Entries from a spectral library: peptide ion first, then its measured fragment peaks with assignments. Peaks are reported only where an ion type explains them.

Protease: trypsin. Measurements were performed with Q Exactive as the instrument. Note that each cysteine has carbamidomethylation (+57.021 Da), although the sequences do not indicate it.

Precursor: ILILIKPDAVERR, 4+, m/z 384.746
<peaks>
[175.119,275] [y1]
[199.180,1000] [a2]
[227.175,432] [b2]
[315.687,337] [y5++]
[331.219,137] [y2]
[399.574,124] [y10+++]
[421.727,727] [y7++]
[477.264,61] [y8-NH3++]
[485.774,472] [y8++]
[542.316,471] [y9++]
[598.858,524] [y10++]
[630.366,109] [y5]
[655.400,84] [y11++]
[668.334,70] [int(PDAVER)]
[728.363,23] [y6-NH3]
[824.431,18] [y7-H2O]
[825.425,115] [y7-NH3]
[842.447,183] [y7]
</peaks>
Est. probability: 99%

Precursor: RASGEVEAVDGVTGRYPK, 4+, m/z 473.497
<peaks>
[130.086,109] [y1-NH3]
[136.076,394] [Imm-Y]
[143.118,249] [int(AV-CO)]
[147.113,112] [y1]
[171.113,118] [int(AV)]
[173.092,90] [int(EA-CO)]
[183.113,71] [int(VT-H2O)]
[201.088,116] [int(EA)]
[201.123,150] [int(VT)]
[229.118,72] [int(EV)]
[244.165,96] [y2]
[300.155,34] [int(VEA)]
[315.177,17] [b3]
[361.203,17] [y6++]
[365.179,17] [b7++]
[372.199,106] [b4]
[439.249,174] [y8++]
[488.251,79] [y9-NH3++]
[496.762,502] [y9++]
[501.241,1000] [b5]
[546.295,197] [y10++]
[572.315,166] [a6]
[581.813,96] [y11++]
[600.310,394] [b6]
[603.320,32] [y5-NH3]
[620.354,140] [y5]
[637.330,33] [y12-H2O++]
[646.337,66] [y12++]
[701.356,58] [a7]
[704.377,19] [y6-NH3]
[721.400,396] [y6]
[729.352,291] [b7]
[772.394,25] [a8]
[800.388,157] [b8]
[820.461,28] [y7]
[864.420,28] [b17-NH3++]
[877.489,193] [y8]
[975.491,30] [y9-NH3]
[992.516,336] [y9]
</peaks>
Est. probability: 99%